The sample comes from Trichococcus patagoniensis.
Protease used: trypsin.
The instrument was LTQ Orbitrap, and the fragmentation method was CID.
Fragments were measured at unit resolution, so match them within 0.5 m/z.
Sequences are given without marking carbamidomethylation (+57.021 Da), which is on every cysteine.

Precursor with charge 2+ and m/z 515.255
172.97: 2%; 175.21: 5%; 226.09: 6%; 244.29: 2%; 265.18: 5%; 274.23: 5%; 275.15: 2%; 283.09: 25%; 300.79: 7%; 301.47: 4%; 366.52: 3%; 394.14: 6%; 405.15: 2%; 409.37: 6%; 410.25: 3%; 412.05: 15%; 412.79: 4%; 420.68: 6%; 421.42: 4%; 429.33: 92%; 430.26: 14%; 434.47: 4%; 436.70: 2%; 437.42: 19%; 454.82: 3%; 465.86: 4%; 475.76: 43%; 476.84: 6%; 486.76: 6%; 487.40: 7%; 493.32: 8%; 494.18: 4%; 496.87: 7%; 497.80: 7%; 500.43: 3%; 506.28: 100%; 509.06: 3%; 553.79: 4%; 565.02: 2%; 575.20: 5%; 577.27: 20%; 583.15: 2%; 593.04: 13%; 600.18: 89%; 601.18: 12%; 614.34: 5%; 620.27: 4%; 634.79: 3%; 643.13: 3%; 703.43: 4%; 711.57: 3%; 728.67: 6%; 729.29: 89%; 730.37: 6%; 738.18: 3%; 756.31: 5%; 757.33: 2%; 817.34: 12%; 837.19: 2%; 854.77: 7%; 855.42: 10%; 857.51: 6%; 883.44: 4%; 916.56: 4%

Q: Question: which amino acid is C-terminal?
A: That is arginine (R).

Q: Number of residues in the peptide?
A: The peptide is 8 residues long.

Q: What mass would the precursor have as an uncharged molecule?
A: 1028.495 Da, i.e. (m/z − 1.00728) × 2.

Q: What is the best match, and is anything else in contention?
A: GDKEYYVR
Confidence in the match: firm
Other candidates: n/a

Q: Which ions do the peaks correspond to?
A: 175.21 y1; 274.23 y2; 437.42 y3; 600.18 y4; 729.29 y5; 857.51 y6; 429.33 y6²⁺; 172.97 b2; 593.04 b5; 756.31 b6; 855.42 b7; 283.09 b3-H2O; 412.05 b4-H2O; 575.20 b5-H2O; 506.28 parent-H2O²⁺; 601.18 y4 isotope; 730.37 y5 isotope; 757.33 b6 isotope

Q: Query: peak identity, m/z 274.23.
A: Identity of m/z 274.23: y2 - the last 2 residues (VR), charge 1+.

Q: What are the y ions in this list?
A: y1, y2, y3, y4, y5 and y6.